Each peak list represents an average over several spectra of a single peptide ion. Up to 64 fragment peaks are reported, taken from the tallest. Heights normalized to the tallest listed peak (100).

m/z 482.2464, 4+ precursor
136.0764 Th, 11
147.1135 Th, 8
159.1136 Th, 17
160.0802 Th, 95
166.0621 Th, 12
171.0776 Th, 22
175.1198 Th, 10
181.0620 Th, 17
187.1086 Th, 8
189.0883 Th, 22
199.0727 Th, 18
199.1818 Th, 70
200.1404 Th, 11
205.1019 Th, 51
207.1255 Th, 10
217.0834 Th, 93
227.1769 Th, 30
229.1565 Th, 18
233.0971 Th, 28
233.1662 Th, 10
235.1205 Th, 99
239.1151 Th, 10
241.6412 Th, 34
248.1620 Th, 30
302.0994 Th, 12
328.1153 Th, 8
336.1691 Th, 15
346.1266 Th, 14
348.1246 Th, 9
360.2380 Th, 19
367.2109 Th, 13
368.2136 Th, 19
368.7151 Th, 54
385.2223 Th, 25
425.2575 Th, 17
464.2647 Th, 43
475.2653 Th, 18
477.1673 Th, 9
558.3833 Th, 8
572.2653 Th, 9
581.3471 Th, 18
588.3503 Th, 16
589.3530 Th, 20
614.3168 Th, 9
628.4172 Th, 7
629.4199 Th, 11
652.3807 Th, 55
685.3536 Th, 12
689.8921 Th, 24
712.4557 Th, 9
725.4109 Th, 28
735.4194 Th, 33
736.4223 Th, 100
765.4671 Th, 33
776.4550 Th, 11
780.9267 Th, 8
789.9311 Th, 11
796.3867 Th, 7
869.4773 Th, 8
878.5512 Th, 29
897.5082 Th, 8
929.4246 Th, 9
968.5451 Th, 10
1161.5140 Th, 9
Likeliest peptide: MTDEAGEDAKLIAVPHTK (99%)
Elemental formula: C82H136N22O29S
Theoretical neutral mass: 1924.9564 Da
Matched intensity: 35%
Backbone bonds with an ion: 12 of 17
Peak labels: 147.1135 [y1] | 205.1019 [a2] | 233.0971 [b2] | 241.6412 [y4 2+] | 248.1620 [y2] | 302.0994 [int. GED] | 328.1153 [int. TDE-H2O] | 336.1691 [int. PHT] | 346.1266 [int. TDE] | 348.1246 [b3] | 367.2109 [y3-H2O] | 385.2223 [y3] | 464.2647 [y4-H2O] | 477.1673 [b4] | 581.3471 [y5] | 588.3503 [y11-NH3 2+] | 652.3807 [y6] | 689.8921 [y13 2+] | 725.4109 [y14 2+] | 765.4671 [y7] | 780.9267 [y15-H2O 2+] | 789.9311 [y15 2+] | 878.5512 [y8] | 1161.5140 [b11]

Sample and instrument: The sample is from Escherichia coli. The fragmentation method was HCD.